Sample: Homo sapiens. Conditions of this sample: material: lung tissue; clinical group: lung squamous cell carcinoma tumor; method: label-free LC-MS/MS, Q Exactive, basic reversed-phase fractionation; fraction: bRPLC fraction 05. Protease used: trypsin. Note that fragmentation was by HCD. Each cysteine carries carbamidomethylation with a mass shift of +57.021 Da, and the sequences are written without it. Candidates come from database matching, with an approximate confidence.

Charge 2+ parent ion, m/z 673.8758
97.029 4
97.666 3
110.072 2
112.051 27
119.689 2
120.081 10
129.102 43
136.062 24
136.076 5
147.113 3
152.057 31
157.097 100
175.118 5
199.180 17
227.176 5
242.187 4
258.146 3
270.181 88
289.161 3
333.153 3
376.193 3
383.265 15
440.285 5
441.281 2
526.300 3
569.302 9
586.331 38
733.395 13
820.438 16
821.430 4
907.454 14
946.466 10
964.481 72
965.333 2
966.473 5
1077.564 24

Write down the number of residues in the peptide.
Number of residues: 13.

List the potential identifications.
[Carbamyl]-ILIGSSFPLSGGR
How sure: 0.99
Alternatives: -

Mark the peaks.
  175.118 y1
  289.161 y3
  376.193 y4
  586.331 y6
  733.395 y7
  907.454 y9
  964.481 y10
  1077.564 y11
  157.097 b1
  270.181 b2
  383.265 b3
  440.285 b4
  569.302 y6-NH3
  946.466 y10-H2O
  129.102 a1
  242.187 a2
  199.180 LI-CO internal
  227.176 LI internal
  258.146 IGS internal
  120.081 immonium F

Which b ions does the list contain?
b1, b2, b3 and b4.

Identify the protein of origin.
Protein-arginine deiminase type-2 (PADI2, Q9Y2J8), residues 429 to 441.

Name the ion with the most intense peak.
The peak at m/z 157.097 belongs to b1, i.e. the first residue (I), charge 1+.

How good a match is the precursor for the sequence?
m/z (calc) = 673.8750; error = +1.2 ppm.